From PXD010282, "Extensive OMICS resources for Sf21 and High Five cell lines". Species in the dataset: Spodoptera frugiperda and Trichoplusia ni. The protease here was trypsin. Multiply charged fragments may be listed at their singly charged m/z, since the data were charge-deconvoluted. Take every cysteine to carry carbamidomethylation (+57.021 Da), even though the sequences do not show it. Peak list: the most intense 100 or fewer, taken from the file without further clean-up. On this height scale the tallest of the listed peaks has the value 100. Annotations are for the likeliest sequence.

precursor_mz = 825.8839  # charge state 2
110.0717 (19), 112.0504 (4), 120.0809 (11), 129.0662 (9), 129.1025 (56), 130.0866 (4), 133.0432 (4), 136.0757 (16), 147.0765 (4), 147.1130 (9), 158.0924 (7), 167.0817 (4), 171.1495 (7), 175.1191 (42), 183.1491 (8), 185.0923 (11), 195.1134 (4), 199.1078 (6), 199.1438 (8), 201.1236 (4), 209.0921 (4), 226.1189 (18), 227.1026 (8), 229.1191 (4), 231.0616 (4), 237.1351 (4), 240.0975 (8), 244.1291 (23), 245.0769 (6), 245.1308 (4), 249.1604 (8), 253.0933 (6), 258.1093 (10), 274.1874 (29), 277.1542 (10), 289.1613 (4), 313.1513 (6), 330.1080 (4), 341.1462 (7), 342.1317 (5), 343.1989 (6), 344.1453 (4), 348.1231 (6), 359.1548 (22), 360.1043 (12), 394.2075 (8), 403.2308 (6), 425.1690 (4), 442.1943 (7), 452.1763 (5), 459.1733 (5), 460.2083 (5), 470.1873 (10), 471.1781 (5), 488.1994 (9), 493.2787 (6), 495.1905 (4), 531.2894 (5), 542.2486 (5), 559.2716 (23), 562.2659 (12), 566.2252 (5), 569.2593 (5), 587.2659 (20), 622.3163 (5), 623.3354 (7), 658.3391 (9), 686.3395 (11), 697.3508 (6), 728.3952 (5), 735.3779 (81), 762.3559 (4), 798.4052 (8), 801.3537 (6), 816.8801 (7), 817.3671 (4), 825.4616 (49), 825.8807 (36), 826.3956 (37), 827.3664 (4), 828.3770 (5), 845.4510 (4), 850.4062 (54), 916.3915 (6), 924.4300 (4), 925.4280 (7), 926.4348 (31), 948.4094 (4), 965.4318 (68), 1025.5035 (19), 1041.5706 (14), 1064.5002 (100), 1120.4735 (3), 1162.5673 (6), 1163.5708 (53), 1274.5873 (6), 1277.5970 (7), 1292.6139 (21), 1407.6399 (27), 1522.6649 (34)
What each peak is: y1 +R (175.1191); y2 +V (274.1874); y3 +E (403.2308); y4 +Q (531.2894); y6 +GF (735.3779); y7 +D (850.4062); y8 +D (965.4318); y9 +V (1064.5002); y10 +V (1163.5708); y11 +E (1292.6139); y12 +D (1407.6399); y13 +D (1522.6649); b2 +KD (244.1291); b3 +D (359.1548); b4 +E (488.1994); b5 +V (587.2659); b6 +V (686.3395); b8 +DD (916.3915); b10 +GF (1120.4735); y1-NH3 (158.0924); y8-NH3 (948.4094); b2-H2O (226.1189); b2-NH3 (227.1026); b3-H2O (341.1462); b3-NH3 (342.1317); b4-H2O (470.1873); b5-H2O (569.2593); a5 (559.2716); a6 (658.3391); p-H2O²⁺ (816.8801); p-NH3²⁺ (817.3671); p²⁺ (825.8807); int(VV-CO) (171.1495); int(VV) (199.1438); int(EV-CO) (201.1236); int(EV) (229.1191); int(DD) (231.0616); int(QE-H2O) (240.0975); int(DE) (245.0769); int(QE) (258.1093); int(DEV) (344.1453); int(DDE) (360.1043); int(DDEV) (459.1733); Imm-F (120.0809); b2 M+1 (245.1308)
Sequence: KDDEVVDDGFQEVR - 0.99
Formula: C69H107N19O28 | Calculated mass: 1649.7533 Da | Precursor error: -0.0 ppm | Share of listed intensity explained: 62% | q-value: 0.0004 | Order not fixed by the main ion series: G9-F10